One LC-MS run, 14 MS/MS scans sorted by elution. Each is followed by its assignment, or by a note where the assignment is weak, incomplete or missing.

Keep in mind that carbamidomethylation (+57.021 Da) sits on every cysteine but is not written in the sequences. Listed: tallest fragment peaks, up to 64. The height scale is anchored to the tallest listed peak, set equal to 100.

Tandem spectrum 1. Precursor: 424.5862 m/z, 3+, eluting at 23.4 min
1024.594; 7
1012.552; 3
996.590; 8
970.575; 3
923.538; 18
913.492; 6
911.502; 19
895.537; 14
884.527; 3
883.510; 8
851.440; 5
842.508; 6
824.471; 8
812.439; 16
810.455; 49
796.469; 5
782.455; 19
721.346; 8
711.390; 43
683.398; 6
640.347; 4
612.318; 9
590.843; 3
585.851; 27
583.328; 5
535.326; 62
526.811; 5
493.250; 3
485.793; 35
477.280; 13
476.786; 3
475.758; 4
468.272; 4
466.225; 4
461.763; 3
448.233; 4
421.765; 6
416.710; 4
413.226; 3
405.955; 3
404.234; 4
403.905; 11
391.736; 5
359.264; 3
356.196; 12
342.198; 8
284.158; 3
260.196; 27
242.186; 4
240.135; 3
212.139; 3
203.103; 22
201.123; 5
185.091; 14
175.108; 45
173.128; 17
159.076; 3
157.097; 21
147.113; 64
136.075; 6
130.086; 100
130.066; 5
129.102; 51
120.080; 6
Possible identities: {"TTVQQRGAAVIK": "99%"}
Formula: C54H98N18O17
Calculated mass: 1270.7357 Da
Precursor error: +0.8 ppm
Assigned peaks: 129.10 y1-H2O | 130.09 y1-NH3 | 147.11 y1 | 173.13 int. TV-CO | 175.11 a2 | 185.09 b2-H2O | 201.12 int. TV | 203.10 b2 | 242.19 y2-H2O | 260.20 y2 | 284.16 b3-H2O | 359.26 y3 | 413.23 int. QQR | 421.77 y8^2 | 477.28 y9-NH3^2 | 485.79 y9^2 | 526.81 y10-NH3^2 | 535.33 y10^2 | 585.85 y11^2 | 913.49 b9 | 970.58 y9 | 1012.55 b10

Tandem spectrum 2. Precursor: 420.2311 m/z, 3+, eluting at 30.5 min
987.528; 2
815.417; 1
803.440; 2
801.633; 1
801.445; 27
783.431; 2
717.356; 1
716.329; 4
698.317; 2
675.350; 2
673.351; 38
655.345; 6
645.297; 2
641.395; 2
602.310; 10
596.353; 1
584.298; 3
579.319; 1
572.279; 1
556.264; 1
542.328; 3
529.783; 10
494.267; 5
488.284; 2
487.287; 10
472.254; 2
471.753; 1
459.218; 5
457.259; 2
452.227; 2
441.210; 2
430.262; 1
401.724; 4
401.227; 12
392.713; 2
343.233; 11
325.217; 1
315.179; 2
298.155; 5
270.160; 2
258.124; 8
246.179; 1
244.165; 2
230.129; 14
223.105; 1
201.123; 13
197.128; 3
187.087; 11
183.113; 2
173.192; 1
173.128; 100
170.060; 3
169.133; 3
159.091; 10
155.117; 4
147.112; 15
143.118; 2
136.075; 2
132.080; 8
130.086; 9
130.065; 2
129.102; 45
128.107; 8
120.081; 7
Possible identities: {"TVAWKADGSPVK": "99%"}
Formula: C57H91N15O17
Calculated mass: 1257.6717 Da
Precursor error: -0.2 ppm
Assigned peaks: 129.10 y1-H2O | 130.09 y1-NH3 | 147.11 y1 | 159.09 imm W | 169.13 int. PV-CO | 173.13 a2 | 183.11 b2-H2O | 197.13 int. PV | 201.12 b2 | 230.13 int. AW-CO | 244.17 a3 | 246.18 y2 | 258.12 int. AW | 315.18 int. WK | 343.23 y3 | 392.71 y8-NH3^2 | 401.23 y8^2 | 430.26 y4 | 457.26 int. AWKA | 487.29 y5 | 494.27 y9^2 | 529.78 y10^2 | 579.32 y11^2 | 584.30 y6-H2O | 602.31 y6 | 655.35 y7-H2O | 673.35 y7 | 783.43 y8-H2O | 801.45 y8 | 987.53 y9

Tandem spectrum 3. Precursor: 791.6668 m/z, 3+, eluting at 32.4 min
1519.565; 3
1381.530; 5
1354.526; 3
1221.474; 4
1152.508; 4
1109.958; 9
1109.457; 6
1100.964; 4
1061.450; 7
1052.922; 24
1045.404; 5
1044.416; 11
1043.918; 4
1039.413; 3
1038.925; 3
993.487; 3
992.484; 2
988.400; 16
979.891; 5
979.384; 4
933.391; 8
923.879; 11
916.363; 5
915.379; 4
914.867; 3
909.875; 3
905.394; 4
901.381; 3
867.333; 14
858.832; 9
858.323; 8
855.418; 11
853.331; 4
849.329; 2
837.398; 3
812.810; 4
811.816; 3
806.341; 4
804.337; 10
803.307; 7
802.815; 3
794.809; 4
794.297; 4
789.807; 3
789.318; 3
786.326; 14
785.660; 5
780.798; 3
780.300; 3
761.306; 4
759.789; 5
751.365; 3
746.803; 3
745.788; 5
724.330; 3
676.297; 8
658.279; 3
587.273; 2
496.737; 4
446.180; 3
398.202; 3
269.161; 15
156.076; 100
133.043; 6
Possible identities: {"ECRMVQEQCCHSQLEELH": "99%"}
Formula: C93H149N31O34S4
Calculated mass: 2371.9766 Da
Precursor error: +0.8 ppm
Assigned peaks: 133.04 imm C(cam) | 156.08 y1 | 269.16 y2 | 398.20 y3 | 446.18 b3 | 496.74 y8^2 | 658.28 b5-H2O | 676.30 b5 | 751.37 y6-NH3 | 759.79 b11^2 | 785.66 prec-H2O^3 | 786.33 b6-H2O | 794.30 b12-H2O^2 | 803.31 b12^2 | 804.34 b6 | 837.40 y7-H2O | 855.42 y7 | 858.32 b13-H2O^2 | 858.83 b13-NH3^2 | 867.33 b13^2 | 905.39 a7 | 914.87 b14-H2O^2 | 915.38 b7-H2O | 916.36 b7-NH3 | 923.88 b14^2 | 933.39 b7 | 979.38 b15-H2O^2 | 979.89 b15-NH3^2 | 988.40 b15^2 | 992.48 y8 | 993.49 y8+i | 1043.92 b16-H2O^2 | 1044.42 b8-NH3 | 1052.92 b16^2 | 1061.45 b8 | 1100.96 b17-NH3^2 | 1109.46 b17^2 | 1109.96 b17^2+i | 1152.51 y9 | 1221.47 b9 | 1381.53 b10

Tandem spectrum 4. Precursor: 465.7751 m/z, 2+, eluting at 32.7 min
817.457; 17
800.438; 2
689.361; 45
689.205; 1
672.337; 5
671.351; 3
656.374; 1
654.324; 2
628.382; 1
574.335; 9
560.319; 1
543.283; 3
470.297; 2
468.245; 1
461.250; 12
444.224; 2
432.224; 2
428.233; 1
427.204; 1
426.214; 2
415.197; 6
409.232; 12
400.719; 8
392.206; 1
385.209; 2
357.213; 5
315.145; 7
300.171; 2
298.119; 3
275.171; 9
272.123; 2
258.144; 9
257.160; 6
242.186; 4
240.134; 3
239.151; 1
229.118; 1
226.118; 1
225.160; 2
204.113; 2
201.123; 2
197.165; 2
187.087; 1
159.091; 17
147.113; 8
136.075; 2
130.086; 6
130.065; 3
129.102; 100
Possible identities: {"LKDLWQK": "99%"}
Formula: C44H71N11O11
Calculated mass: 929.5335 Da
Precursor error: +2.4 ppm
Assigned peaks: 129.10 y1-H2O | 130.09 y1-NH3 | 147.11 y1 | 159.09 imm W | 201.12 int. DL-CO | 225.16 b2-NH3 | 229.12 int. DL | 242.19 b2 | 257.16 y2-H2O | 258.14 y2-NH3 | 275.17 y2 | 300.17 int. LW | 315.15 int. WQ | 357.21 b3 | 400.72 y6-NH3^2 | 409.23 y6^2 | 415.20 int. DLW | 444.22 y3-NH3 | 461.25 y3 | 470.30 b4 | 574.34 y4 | 628.38 a5 | 656.37 b5 | 671.35 y5-H2O | 672.34 y5-NH3 | 689.36 y5 | 817.46 y6

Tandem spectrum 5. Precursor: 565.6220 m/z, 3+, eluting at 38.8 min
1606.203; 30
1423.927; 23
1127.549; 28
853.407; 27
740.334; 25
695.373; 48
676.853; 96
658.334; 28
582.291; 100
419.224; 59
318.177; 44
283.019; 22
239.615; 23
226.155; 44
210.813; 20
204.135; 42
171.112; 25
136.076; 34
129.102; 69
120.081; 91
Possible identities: {"IGGDPKGNNFLYTNGK": "99%"}
Formula: C75H115N21O24
Calculated mass: 1693.8424 Da
Precursor error: +1.1 ppm
Assigned peaks: 120.08 imm F | 129.10 y1-H2O | 136.08 imm Y | 171.11 b2 | 204.14 y2 | 226.16 int. PK | 318.18 y3 | 419.22 y4 | 582.29 y5 | 658.33 int. PKGNNF | 676.85 y12^2 | 695.37 y6 | 853.41 b9 | 1127.55 y10

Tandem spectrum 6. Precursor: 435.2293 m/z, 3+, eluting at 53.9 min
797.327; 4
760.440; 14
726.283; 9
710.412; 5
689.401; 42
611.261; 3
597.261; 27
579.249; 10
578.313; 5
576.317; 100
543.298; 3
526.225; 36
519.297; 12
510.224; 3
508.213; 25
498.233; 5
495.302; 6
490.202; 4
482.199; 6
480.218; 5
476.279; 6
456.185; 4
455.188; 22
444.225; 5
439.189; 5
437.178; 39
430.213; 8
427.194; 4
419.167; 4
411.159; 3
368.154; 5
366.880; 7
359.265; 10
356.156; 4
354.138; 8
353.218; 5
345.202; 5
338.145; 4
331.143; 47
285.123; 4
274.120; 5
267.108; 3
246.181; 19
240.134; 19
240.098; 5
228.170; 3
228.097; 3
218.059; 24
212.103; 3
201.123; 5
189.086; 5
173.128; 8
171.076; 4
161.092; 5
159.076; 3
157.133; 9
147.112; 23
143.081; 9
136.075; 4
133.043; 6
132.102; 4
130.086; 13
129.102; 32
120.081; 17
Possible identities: {"STS[Dehydrated]GGTAALGCLVK": "55%", "ST[Dehydrated]SGGTAALGCLVK": "15%", "S[Dehydrated]TSGGTAALGCLVK": "10%", "STSGGT[Dehydrated]AALGCLVK": "5%"}
Assigned peaks (best match): 129.10 y1-H2O | 130.09 y1-NH3 | 133.04 imm C(cam) | 143.08 int. AA | 147.11 y1 | 159.08 int. GT | 161.09 a2 | 171.08 b2-H2O | 189.09 b2 | 218.06 int. GC | 228.10 int. TS[Dehydrated]G | 228.17 y2-H2O | 240.10 b3-H2O | 246.18 y2 | 274.12 int. CL | 331.14 int. LGC | 345.20 y6^2 | 354.14 b5-H2O | 359.27 y3 | 430.21 int. GCLV | 444.23 int. LGCL | 455.19 b6-H2O | 519.30 y4 | 526.23 b7-H2O | 576.32 y5 | 597.26 b8-H2O | 689.40 y6 | 760.44 y7

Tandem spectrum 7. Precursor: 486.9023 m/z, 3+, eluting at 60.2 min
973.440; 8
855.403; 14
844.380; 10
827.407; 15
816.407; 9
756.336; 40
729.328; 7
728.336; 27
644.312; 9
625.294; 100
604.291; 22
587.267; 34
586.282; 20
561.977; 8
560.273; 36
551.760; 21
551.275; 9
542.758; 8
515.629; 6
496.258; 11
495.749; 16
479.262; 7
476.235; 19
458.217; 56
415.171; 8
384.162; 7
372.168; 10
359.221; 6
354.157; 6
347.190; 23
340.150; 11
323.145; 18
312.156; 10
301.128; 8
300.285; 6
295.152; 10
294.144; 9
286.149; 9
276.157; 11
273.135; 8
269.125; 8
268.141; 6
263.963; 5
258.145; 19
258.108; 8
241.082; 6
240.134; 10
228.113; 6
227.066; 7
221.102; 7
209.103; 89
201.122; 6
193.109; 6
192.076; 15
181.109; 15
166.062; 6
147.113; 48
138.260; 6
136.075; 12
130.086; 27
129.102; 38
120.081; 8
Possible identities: {"[Glu->pyro-Glu]-EDIERMVQEAEK": "75%"}
Assigned peaks: 129.10 y1-H2O | 130.09 y1-NH3 | 147.11 y1 | 227.07 b2 | 258.11 int. QE | 258.15 y2-H2O | 268.14 int. ER-H2O | 276.16 y2 | 286.15 int. ER | 312.16 a3 | 340.15 b3 | 347.19 y3 | 458.22 y4-H2O | 476.24 y4 | 495.75 y8^2 | 551.28 y9-H2O^2 | 551.76 y9-NH3^2 | 560.27 y9^2 | 586.28 y5-H2O | 587.27 y5-NH3 | 604.29 y5 | 625.29 b5 | 728.34 a6 | 756.34 b6 | 827.41 a7 | 855.40 b7

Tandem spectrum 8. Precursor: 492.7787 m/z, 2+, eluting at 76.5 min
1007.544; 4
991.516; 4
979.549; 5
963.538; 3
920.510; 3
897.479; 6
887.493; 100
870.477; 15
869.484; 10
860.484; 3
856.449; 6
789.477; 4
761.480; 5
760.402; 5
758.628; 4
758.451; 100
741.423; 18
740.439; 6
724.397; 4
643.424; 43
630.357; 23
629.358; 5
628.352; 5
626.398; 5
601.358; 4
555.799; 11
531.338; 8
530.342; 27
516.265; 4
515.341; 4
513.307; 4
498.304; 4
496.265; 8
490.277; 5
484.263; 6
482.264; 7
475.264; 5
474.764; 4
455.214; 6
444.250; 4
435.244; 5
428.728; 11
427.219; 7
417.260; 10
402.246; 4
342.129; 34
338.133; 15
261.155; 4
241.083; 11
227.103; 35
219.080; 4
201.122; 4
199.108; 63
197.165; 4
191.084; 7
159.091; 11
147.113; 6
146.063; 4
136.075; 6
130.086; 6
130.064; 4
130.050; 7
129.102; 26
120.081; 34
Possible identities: {"PEDILRNK": "99%"}
Formula: C42H73N13O14
Calculated mass: 983.5400 Da
Precursor error: +2.9 ppm
Assigned peaks: 129.10 y1-H2O | 130.09 y1-NH3 | 147.11 y1 | 199.11 a2 | 227.10 b2 | 261.16 y2 | 342.13 b3 | 417.26 y3 | 427.22 a4 | 435.24 y7-H2O^2 | 444.25 y7^2 | 455.21 b4 | 484.26 prec-NH3^2 | 498.30 int. DILR | 530.34 y4 | 626.40 y5-NH3 | 643.42 y5 | 724.40 b6 | 740.44 y6-H2O | 741.42 y6-NH3 | 758.45 y6 | 869.48 y7-H2O | 887.49 y7

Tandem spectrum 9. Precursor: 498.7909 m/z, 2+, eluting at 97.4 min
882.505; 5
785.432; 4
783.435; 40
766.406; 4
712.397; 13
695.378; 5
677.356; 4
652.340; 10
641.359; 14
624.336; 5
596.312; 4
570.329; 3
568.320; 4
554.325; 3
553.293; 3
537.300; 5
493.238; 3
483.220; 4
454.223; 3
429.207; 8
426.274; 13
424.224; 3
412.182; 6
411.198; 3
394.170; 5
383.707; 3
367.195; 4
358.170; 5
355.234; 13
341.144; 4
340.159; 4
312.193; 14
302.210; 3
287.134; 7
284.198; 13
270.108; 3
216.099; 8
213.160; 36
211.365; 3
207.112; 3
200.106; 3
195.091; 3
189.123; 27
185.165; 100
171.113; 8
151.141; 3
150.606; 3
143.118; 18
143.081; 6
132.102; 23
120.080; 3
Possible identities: no reliable match

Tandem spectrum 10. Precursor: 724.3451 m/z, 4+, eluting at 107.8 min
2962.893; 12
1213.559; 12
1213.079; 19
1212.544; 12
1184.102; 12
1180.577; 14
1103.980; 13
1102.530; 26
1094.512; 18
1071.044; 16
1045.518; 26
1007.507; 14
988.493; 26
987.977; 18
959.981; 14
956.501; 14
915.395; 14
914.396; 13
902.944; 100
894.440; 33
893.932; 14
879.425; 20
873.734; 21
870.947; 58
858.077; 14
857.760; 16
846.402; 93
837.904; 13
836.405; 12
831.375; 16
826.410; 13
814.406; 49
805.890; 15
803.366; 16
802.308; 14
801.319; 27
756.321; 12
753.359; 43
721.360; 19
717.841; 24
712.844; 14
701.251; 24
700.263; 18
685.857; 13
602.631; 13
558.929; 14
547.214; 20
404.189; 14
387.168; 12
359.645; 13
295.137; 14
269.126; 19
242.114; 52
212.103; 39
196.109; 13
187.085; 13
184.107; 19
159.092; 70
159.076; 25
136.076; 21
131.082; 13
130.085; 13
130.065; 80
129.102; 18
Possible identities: {"ASTPNGYDNGIIWATW[Dioxidation]KTRWYSM[Oxidation]K": "15%", "ASTPNGYDNGIIWATWKTRW[Dioxidation]YSM[Oxidation]K": "15%"}
Assigned peaks (best match): 129.10 y1-H2O | 130.09 y1-NH3 | 131.08 a2 | 136.08 imm Y | 159.08 b2 | 159.09 imm W | 242.11 b3-H2O | 269.13 int. PNG | 547.21 int. PNGYD | 717.84 y10^2 | 721.36 y11-CH4SO^2 | 753.36 y11^2 | 814.41 y12-CH4SO^2 | 846.40 y12^2 | 870.95 y13-CH4SO^2 | 893.93 y13-H2O^2 | 902.94 y13^2 | 1102.53 y17^2

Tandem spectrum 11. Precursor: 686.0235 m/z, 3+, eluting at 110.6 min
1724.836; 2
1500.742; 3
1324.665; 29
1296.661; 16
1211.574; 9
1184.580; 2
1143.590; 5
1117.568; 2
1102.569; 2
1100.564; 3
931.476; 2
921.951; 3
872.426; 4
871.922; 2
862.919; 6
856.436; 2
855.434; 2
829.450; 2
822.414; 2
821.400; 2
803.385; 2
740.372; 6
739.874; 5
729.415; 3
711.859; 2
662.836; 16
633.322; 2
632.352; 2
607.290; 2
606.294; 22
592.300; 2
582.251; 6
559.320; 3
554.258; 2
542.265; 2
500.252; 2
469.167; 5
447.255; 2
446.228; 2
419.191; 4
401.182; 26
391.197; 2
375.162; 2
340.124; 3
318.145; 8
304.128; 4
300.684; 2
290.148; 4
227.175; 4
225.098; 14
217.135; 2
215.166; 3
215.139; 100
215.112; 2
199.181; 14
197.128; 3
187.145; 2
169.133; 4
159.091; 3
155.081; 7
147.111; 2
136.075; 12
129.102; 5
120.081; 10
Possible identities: {"SHDELPRTFQIPGYTVPV": "99%"}
Formula: C94H142N24O28
Calculated mass: 2055.0425 Da
Precursor error: +3.0 ppm
Assigned peaks: 120.08 imm F | 136.08 imm Y | 155.08 int. PG | 197.13 y2-H2O | 215.14 y2 | 225.10 b2 | 318.15 int. PGY | 340.12 b3 | 419.19 int. PGYT | 469.17 b4 | 542.27 b9^2 | 554.26 a5 | 582.25 b5 | 606.29 b10^2 | 662.84 b11^2 | 739.87 b13^2 | 740.37 b13^2+i | 821.40 b14^2 | 862.92 b15-H2O^2 | 871.92 b15^2 | 1211.57 b10 | 1296.66 a11 | 1324.67 b11 | 1724.84 b15-H2O

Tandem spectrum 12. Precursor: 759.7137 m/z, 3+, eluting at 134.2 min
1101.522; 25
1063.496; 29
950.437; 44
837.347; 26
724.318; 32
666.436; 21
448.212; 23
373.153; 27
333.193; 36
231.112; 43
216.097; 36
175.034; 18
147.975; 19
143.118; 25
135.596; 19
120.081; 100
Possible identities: {"SQLTRMGPTELLIEMEDWK": "90%"}
Formula: C99H161N25O32S2
Calculated mass: 2276.1181 Da
Precursor error: +0.5 ppm
Assigned peaks: 216.10 b2 | 333.19 y2 | 448.21 y3 | 837.35 y6 | 950.44 y7 | 1063.50 y8 | 1101.52 b10

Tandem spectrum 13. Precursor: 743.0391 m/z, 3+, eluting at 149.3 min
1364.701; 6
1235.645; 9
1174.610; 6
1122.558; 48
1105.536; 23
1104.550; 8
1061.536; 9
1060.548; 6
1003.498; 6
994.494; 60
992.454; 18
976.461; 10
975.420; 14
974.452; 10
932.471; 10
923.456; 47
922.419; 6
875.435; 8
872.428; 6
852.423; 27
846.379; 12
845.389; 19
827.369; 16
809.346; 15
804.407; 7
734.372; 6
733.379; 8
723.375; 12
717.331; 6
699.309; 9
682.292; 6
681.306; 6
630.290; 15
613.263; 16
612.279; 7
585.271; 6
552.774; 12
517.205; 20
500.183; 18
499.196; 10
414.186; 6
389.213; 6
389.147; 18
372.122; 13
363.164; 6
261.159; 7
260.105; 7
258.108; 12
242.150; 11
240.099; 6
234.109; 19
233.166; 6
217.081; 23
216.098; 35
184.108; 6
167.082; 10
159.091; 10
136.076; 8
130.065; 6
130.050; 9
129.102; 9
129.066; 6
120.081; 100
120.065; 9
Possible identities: {"QMEQISQFLQAAERYGINT": "90%"}
Formula: C96H151N27O32S
Calculated mass: 2226.0739 Da
Precursor error: +9.7 ppm
Assigned peaks: 120.07 y1 | 120.08 imm F | 136.08 imm Y | 216.10 y2-H2O | 217.08 y2-NH3 | 233.17 int. FL-CO | 234.11 y2 | 240.10 int. EQ-H2O | 242.15 int. QI | 258.11 int. EQ | 260.11 b2 | 261.16 int. FL | 363.16 int. SQF | 372.12 b3-NH3 | 389.15 b3 | 499.20 b4-H2O | 500.18 b4-NH3 | 517.21 b4 | 552.77 y10-H2O^2 | 612.28 b5-H2O | 613.26 b5-NH3 | 630.29 b5 | 699.31 b6-H2O | 717.33 b6 | 723.38 y6 | 827.37 b7-H2O | 845.39 b7 | 852.42 y7 | 923.46 y8 | 974.45 b8-H2O | 975.42 b8-NH3 | 992.45 b8 | 994.49 y9 | 1104.55 y10-H2O | 1105.54 b9 | 1122.56 y10 | 1235.65 y11 | 1364.70 y12-H2O

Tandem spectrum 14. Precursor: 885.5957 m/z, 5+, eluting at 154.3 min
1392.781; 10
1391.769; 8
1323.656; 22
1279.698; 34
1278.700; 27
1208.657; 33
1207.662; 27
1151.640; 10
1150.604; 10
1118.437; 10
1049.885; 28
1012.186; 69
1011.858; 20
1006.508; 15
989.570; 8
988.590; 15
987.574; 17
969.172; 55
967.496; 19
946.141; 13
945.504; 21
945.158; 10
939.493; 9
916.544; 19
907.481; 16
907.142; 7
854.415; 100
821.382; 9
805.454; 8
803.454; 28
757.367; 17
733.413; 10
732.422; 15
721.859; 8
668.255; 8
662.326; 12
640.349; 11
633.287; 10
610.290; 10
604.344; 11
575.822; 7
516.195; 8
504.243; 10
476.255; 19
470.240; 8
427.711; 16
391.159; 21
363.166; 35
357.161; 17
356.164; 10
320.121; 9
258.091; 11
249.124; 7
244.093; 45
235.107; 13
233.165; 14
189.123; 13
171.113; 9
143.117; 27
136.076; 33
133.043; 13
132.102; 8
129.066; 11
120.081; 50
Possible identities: {"QMLCTCLGNGVSCQETAVTQTYGGN[Ammonia-loss]SNGEPCVLPFTYNGR": "10%", "QMLCTCLGNGVSCQETAVTQTYGGNSN[Ammonia-loss]GEPCVLPFTYNGR": "10%", "QMLCTCLGN[Ammonia-loss]GVSCQETAVTQTYGGNSNGEPCVLPFTYNGR": "5%", "QMLCTCLGNGVSCQETAVTQ[Ammonia-loss]TYGGNSNGEPCVLPFTYNGR": "5%"}
Assigned peaks (best match): 120.08 imm F | 133.04 imm C(cam) | 136.08 imm Y | 356.16 b3-NH3 | 357.16 int. PCV | 427.71 y7^2 | 470.24 int. PCVL | 516.20 b4-NH3 | 610.29 y5 | 662.33 y11^2 | 757.37 y6 | 854.42 y7 | 967.50 y8 | 1118.44 b10-NH3 | 1323.66 y11

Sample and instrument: Sample from Homo sapiens. Conditions of this sample: material: L-PRF conditioned medium; extract: conditioned medium, 3 kDa ultrafiltration. Digested with trypsin. Note that the data were acquired on LTQ Orbitrap Elite with HCD fragmentation.